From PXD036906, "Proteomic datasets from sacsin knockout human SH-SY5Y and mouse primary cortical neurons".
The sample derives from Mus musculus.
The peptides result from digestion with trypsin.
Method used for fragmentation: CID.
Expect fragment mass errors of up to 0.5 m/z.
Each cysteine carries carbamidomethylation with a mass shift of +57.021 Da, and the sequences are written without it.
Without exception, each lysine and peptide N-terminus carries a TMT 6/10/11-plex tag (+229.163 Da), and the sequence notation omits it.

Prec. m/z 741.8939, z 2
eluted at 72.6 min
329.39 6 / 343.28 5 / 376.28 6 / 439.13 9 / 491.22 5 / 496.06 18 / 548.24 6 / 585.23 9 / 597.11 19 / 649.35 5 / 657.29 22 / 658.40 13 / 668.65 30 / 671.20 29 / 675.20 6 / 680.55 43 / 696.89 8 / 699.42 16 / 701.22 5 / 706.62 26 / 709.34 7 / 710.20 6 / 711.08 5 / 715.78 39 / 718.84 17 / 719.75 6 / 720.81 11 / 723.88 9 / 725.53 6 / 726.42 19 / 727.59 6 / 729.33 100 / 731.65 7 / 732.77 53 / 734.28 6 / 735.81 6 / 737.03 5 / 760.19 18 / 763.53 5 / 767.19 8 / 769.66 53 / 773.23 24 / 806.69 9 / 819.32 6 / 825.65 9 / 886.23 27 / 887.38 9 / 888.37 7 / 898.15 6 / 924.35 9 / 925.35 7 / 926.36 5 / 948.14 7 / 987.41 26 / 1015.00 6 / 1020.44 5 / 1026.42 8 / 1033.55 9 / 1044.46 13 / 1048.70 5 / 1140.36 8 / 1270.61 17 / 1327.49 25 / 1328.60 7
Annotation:
ion	m/z
y4	439.13
y5	496.06
b3	585.23
y6	597.11
parent-H2O++	732.77
y8	767.19
b5	773.23
y9	898.15
b7	987.41
b8-H2O	1026.42
b8	1044.46
y11	1140.36
b10	1270.61
b11	1327.49
b11 iso1	1328.60
Best hit: ILEMGITGPEGH
Posterior probability: 99%
Other contenders: none
Modifications: only the fixed ones; Chemical formula: C62[13C]4H108N15[15N]O20S; Monoisotopic mass: 1481.7751 Da; Precursor error: -1.3 ppm; Backbone bonds with an ion: 9 of 11; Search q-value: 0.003; From protein: Dihydropyrimidinase-related protein 1 (Crmp1, P97427); Termini: one end was not made by the enzyme; Order not shown by the fragments: L2-E3, P9-E10